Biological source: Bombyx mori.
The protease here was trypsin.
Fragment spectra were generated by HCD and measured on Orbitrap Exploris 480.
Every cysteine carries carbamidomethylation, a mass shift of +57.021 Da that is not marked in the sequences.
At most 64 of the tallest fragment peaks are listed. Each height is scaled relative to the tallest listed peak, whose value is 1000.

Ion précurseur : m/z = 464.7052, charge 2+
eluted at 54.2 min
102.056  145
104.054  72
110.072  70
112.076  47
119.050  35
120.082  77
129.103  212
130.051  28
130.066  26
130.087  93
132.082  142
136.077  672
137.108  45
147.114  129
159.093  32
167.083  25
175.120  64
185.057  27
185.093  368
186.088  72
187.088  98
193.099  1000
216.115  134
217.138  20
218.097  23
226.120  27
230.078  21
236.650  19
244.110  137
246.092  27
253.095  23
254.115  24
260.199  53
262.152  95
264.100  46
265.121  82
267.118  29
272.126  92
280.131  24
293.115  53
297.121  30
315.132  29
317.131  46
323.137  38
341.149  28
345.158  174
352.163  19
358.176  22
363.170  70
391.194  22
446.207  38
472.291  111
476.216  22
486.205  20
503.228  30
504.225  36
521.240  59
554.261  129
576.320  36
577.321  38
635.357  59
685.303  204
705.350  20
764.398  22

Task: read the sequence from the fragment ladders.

The precursor ion (m/z 464.7052, charge 2+) has a neutral mass of 927.396 Da.

y series, read from the C-terminus, beginning at water plus a proton (19.018):
y1 175.120: +156.102 = R
y2 262.152: +87.032 = S
y3 391.194: +129.042 = E
y4 554.261: +163.067 = Y
y5 685.303: +131.042 = M
Remainder from the last y ion to MH+: 243.10 = a gap that could be D + Q, or E + N, or G + W

That gives [243.10 Da]MYESR; these steps do not settle the rest.

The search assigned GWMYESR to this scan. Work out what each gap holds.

The gap of 243.10 is GW, calculated 243.101.
Calculated mass 927.391 Da; observed 927.396 Da.

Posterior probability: 0.98
Fragment ions: y1 (175.12), y2 (262.15), y3 (391.19), y4 (554.26), y5 (685.30), b2 (244.11), a2 (216.12), E immonium (102.06), M immonium (104.05), Y immonium (136.08), W immonium (159.09)